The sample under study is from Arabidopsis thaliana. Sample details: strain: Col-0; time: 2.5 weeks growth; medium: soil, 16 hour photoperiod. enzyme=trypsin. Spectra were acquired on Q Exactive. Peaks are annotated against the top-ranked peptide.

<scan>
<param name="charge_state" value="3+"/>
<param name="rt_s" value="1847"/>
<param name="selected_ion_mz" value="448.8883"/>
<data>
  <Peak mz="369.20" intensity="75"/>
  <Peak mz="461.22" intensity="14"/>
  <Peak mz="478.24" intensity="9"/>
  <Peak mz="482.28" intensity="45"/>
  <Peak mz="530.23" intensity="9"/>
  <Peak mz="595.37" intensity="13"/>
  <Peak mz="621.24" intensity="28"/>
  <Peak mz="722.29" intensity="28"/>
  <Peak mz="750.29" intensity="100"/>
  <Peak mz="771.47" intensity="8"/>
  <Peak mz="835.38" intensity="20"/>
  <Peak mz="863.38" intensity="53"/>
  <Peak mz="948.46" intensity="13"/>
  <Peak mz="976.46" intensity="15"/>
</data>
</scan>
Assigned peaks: 369.20 y3, 461.22 b3, 482.28 y4, 595.37 y5, 621.24 b4, 722.29 a5, 750.29 b5, 835.38 a6, 863.38 b6, 948.46 a7, 976.46 b7
Top candidate: (+27.99)-FREC(+57.02)ELIHGR, 0.85; something unlisted, 0.15
PTMs: formylation on the N-terminus and carbamidomethylation on C4; Monoisotopic mass: 1343.6405 Da; Mass error: +1.9 ppm; Matched intensity: 94%; Bond coverage: 5 of 9; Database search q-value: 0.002; Precursor neutral mass: 1343.643 Da